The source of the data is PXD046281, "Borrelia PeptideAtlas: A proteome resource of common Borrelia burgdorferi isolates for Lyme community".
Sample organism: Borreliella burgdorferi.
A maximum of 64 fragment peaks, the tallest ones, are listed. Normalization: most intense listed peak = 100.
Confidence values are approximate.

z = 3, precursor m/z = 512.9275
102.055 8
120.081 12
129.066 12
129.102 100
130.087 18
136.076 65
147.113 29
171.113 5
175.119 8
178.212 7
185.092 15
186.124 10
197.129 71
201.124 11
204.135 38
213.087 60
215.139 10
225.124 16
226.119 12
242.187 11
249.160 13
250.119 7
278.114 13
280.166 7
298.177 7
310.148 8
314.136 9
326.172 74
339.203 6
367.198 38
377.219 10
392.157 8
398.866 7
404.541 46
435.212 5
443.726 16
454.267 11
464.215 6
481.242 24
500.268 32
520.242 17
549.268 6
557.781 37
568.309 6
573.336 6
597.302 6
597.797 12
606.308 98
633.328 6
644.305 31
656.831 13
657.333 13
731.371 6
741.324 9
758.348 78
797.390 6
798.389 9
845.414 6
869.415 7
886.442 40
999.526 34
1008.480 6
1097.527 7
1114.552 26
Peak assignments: 147.11 [y1] | 204.14 [y2] | 367.20 [y3] | 481.24 [y4] | 644.31 [y5] | 758.35 [y6] | 886.44 [y7] | 443.73 [y7²⁺] | 999.53 [y8] | 500.27 [y8²⁺] | 1114.55 [y9] | 557.78 [y9²⁺] | 606.31 [y10²⁺] | 404.54 [y10³⁺] | 656.83 [y11²⁺] | 225.12 [b2] | 326.17 [b3] | 129.10 [y1-H2O] | 130.09 [y1-NH3] | 186.12 [y2-H2O] | 464.22 [y4-NH3] | 741.32 [y6-NH3] | 869.42 [y7-NH3] | 435.21 [y7-NH3²⁺] | 1097.53 [y9-NH3] | 549.27 [y9-NH3²⁺] | 597.30 [y10-H2O²⁺] | 597.80 [y10-NH3²⁺] | 520.24 [b5-H2O] | 633.33 [b6-H2O] | 197.13 [a2] | 298.18 [a3] | 185.09 [PD-CO internal] | 213.09 [PD internal] | 215.14 [IT internal] | 242.19 [LK internal] | 250.12 [NY-CO internal] | 278.11 [NY internal] | 314.14 [TPD internal] | 392.16 [NYN internal] | 454.27 [PDLK internal] | 568.31 [PDLKN internal] | 731.37 [PDLKNY internal] | 102.06 [immonium E] | 136.08 [immonium Y] | 657.33 [y11²⁺ iso1]
Best hit: (pyro)-EITPDLKNYNYGK, 99%
PTMs: cyclisation to pyroglutamate on the N-terminus; Chemical formula: C70H105N17O22; Precursor error: -0.9 ppm; Share of listed intensity explained: 89%